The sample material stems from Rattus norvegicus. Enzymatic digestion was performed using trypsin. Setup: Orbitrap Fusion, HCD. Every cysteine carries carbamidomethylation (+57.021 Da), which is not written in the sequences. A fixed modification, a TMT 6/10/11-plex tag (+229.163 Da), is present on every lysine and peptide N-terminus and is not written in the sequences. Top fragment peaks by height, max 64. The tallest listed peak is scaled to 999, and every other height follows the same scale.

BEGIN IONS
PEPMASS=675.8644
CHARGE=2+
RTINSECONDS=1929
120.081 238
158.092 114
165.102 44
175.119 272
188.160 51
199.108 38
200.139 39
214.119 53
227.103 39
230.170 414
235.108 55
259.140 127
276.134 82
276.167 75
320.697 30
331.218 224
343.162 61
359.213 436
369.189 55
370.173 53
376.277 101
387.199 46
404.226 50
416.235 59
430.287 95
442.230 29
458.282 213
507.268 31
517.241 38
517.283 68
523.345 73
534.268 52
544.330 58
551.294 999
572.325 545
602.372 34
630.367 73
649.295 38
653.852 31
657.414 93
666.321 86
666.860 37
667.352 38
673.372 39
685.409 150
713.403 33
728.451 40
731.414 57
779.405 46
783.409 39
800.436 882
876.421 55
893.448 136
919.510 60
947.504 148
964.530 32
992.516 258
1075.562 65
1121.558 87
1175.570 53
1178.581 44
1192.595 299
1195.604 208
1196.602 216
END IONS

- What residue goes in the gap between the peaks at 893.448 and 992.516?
  Between the peaks lies a gap of 99.068, matching valine (V), for which the residue mass is 99.068.

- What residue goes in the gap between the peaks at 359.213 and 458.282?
  The difference is 99.069, which corresponds to valine (V), residue mass 99.068.

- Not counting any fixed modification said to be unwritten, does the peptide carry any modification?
  No, none.

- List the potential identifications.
  - EVNIDFQTR (99%)

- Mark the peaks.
  y1+ (175.119), y2+ (276.167), y3+ (404.226), y4+ (551.294), y5+ (666.321), y6+ (779.405), y7+ (893.448), y8+ (992.516), b1+ (359.213), b2+ (458.282), b3+ (572.325), b4+ (685.409), b5+ (800.436), b6+ (947.504), b7+ (1075.562), y1-NH3+ (158.092), y2-NH3+ (259.140), y3-NH3+ (387.199), y4-NH3+ (534.268), y5-NH3+ (649.295), y7-NH3+ (876.421), b5-NH3+ (783.409), a1+ (331.218), a2+ (430.287), a3+ (544.330), a4+ (657.414), a6+ (919.510), precursor-H2O++ (666.860), precursor-NH3++ (667.352), internal-VN (214.119), internal-FQ (276.134), internal-NID (343.162), internal-VNID (442.230), imm F (120.081), cleaved tag (230.170)

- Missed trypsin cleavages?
  Missed sites: 0.

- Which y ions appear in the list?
  y1, y2, y3, y4, y5, y6, y7 and y8.

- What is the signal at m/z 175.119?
  The signal at m/z 175.119 is annotated y1+: the last residue (R), charge 1+.